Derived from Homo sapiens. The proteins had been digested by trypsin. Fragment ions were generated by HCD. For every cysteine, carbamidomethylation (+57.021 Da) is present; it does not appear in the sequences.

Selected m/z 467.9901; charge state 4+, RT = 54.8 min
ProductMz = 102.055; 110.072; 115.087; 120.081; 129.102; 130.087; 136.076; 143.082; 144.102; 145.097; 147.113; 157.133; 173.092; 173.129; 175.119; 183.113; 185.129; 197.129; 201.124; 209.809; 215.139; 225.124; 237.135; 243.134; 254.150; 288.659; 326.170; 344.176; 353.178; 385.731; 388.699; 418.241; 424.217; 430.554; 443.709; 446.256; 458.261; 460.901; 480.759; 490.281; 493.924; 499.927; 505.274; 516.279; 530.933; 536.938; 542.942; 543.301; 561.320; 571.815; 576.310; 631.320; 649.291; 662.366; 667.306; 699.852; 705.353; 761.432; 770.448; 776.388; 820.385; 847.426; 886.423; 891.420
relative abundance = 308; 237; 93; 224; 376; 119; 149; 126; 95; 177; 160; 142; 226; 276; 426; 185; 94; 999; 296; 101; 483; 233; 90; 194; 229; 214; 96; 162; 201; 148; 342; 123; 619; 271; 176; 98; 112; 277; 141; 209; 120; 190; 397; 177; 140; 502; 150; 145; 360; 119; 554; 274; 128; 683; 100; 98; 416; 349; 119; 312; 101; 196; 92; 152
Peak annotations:
mz,ion
175.119,y(1) +R
418.241,y(3) +KD
505.274,y(4) +S
576.310,y(5) +A
288.659,y(5) 2+
705.353,y(6) +E
353.178,y(6) 2+
776.388,y(7) +A
388.699,y(7) 2+
847.426,y(8) +A
424.217,y(8) 2+
480.759,y(9) 2+ +L
516.279,y(10) 2+ +A
631.320,y(12) 2+ +TE
699.852,y(13) 2+ +H
499.927,y(14) 3+ +V
542.942,y(15) 3+ +E
243.134,b(2) +EL
225.124,b(2)-H2O
820.385,b(7)-H2O
891.420,b(8)-H2O
102.055,a(1)
215.139,a(2)
115.087,int. AA-CO
143.082,int. AA
157.133,int. AL-CO
185.129,int. AL
237.135,int. VH
110.072,imm. H
Proposed sequence: ELEVHTEALAAEASKDR [99%]
PTMs: none
Theoretical neutral mass: 1867.9276 Da
Precursor mass error: +2.0 ppm
Intensity explained: 47%
Cleavages seen: 13 of 16
Protein: Serine/threonine-protein kinase MRCK alpha (CDC42BPA, Q5VT25)
Protein positions: 630-646
Residues whose order the peaks leave open: E1-L2, T6-E7, K15-D16